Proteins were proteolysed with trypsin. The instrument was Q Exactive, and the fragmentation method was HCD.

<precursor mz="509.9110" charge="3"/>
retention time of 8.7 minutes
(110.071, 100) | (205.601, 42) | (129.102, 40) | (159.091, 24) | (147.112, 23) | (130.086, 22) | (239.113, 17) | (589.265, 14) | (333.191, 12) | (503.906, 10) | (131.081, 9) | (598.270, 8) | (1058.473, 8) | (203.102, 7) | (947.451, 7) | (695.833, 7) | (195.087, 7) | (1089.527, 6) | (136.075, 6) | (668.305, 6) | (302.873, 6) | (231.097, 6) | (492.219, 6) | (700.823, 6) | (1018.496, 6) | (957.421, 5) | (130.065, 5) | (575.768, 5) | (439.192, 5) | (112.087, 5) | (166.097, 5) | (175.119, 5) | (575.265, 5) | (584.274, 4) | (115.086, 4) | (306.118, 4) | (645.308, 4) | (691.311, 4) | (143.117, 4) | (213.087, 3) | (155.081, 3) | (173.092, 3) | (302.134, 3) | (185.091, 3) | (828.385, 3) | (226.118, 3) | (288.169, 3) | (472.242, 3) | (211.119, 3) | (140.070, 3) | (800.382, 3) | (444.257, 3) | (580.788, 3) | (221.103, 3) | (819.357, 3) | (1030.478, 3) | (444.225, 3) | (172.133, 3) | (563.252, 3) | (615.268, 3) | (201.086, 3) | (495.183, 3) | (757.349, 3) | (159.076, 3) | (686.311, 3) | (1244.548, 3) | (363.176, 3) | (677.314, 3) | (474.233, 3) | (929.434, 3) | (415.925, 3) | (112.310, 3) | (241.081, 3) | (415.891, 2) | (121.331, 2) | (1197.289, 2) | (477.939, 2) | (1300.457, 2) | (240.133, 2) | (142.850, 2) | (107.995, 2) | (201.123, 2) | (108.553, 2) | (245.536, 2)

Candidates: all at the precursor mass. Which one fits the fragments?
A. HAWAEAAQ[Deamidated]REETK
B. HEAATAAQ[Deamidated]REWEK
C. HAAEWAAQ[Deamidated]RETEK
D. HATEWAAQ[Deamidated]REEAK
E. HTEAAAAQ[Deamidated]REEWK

HTEAAAAQ[Deamidated]REEWK, listed as E. Matched fragment ions of the b and y series: 3 for A, 6 for B, 3 for C, 5 for D and 13 for E.

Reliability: fairly high, 95%
Peak annotations: H immonium 110.071, R-NH3 immonium 112.087, y(1)-H2O 129.102, y(1)-NH3 130.086, y(1) 147.112, W immonium 159.091, EA-CO internal 173.092, EA internal 201.086, TE-CO internal 203.102, a(2) 211.119, TE-H2O internal 213.087, b(2)-H2O 221.103, TE internal 231.097, b(2) 239.113, TEA internal 302.134, y(2) 333.191, b(4) 439.192, y(3)-H2O 444.225, y(7) 2+ 474.233, b(5)-H2O 492.219, precursor-H2O 3+ 503.906, b(6)-H2O 563.252, y(10) 2+ 580.788, b(11)-H2O 2+ 589.265, b(11) 2+ 598.270, y(11) 2+ 645.308, b(12) 2+ 691.311, y(12) 2+ 695.833, y(7) 947.451, y(8) 1018.496, y(9) 1089.527